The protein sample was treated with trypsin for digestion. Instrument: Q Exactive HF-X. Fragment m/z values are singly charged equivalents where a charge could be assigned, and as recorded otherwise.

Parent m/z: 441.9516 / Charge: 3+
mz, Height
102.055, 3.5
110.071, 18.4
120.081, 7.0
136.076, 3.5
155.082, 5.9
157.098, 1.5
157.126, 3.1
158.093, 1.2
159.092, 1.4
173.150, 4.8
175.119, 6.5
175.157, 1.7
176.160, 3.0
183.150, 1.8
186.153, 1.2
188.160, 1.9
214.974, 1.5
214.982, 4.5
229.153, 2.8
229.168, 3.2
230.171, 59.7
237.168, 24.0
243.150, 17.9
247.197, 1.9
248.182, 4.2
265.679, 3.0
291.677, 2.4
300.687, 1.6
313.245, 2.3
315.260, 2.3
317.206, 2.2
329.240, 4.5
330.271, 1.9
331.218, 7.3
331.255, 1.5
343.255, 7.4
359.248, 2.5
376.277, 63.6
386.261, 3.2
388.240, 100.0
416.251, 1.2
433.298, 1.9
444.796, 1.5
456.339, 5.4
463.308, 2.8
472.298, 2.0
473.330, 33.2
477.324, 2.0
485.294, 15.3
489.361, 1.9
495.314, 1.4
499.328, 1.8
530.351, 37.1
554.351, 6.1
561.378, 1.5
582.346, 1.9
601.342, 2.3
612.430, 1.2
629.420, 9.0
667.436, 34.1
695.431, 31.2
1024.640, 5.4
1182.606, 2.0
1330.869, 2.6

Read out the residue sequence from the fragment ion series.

The uncharged mass of the precursor at m/z 441.9516 (3+) is 1322.833 Da.

y ions: C-terminus first, starting mass water plus a proton (19.018):
y1 376.277: +357.259 = K(+229.16)
y2 473.330: +97.053 = P
y3 530.351: +57.021 = G
y4 629.420: +99.069 = V
Going from the last y ion to the whole peptide (MH+): 694.42 = residues not identified by this step

The b-ion series, read from the N-terminus, with a start of 1.007 (one proton):
b1 331.218: +330.211 = T with the terminal +229.16
b2 388.240: +57.022 = G
b3 485.294: +97.054 = P
b4 582.346: +97.052 = P
b5 695.431: +113.085 = L/I

The match is the peptide [TMT6plex]-TGPPLVGPK[TMT6plex]. Its calculated mass is 1322.833 Da. The masses do not tell L from I, so that choice is not read from the ladders.

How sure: secure, 99%
What each peak is:
ion	m/z
internal GP	155.082
internal VG	157.098
tag ion	230.171
y2++	237.168
y3++	265.679
b1	331.218
y1-NH3	359.248
y1	376.277
b2	388.240
y2	473.330
b3	485.294
y3	530.351
a4	554.351
b4	582.346
y4	629.420
a5	667.436
b5	695.431